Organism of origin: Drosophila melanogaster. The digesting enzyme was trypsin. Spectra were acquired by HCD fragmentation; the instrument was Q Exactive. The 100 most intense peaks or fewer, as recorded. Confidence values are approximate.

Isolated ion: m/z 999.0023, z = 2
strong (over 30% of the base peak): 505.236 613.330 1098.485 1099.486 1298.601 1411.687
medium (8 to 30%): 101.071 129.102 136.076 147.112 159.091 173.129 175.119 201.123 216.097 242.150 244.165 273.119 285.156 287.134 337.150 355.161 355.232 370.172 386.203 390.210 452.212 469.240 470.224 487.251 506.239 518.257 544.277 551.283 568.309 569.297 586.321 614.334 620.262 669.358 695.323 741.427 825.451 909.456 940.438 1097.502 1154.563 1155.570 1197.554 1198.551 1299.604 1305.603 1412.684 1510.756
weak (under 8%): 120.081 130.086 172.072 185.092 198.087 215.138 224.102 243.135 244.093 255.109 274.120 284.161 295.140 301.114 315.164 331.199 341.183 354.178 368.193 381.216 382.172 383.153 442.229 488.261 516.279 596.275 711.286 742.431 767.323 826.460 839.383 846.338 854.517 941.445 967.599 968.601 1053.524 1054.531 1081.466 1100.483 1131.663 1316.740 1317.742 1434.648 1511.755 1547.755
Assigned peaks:
175.119,y1
390.210,y3
505.236,y4
620.262,y5
1098.485,y9
1197.554,y10
1298.601,y11
1411.687,y12
1510.756,y13
201.123,b2
487.251,b5
586.321,b6
1081.466,y9-NH3
284.161,b3-H2O
469.240,b5-H2O
470.224,b5-NH3
568.309,b6-H2O
569.297,b6-NH3
173.129,a2
198.087,internal-TN-H2O
215.138,internal-IT
216.097,internal-TN
285.156,internal-NAV
287.134,internal-TNA
315.164,internal-VTN
386.203,internal-VTNA
101.071,immonium Q
120.081,immonium F
136.076,immonium Y
506.239,y4 13C
1099.486,y9 13C
1100.483,y9 13C2
1198.551,y10 13C
1299.604,y11 13C
1412.684,y12 13C
1511.755,y13 13C
Interpretation: TVTNAVITVPAYFN(deam)DSQR (99%)
PTMs: deamidation on N14
Chemical formula: C88H137N23O30
Theoretical neutral mass: 1995.9902 Da
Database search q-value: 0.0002
From protein: Heat shock 70 kDa protein cognate 4 (Hsc70-4, P11147)
Location: 138-155
Protein's organism: Drosophila melanogaster
Precursor neutral mass: 1995.990 Da
Order taken from the database: T1-V2, T3-A5, P10-F13, S16-Q17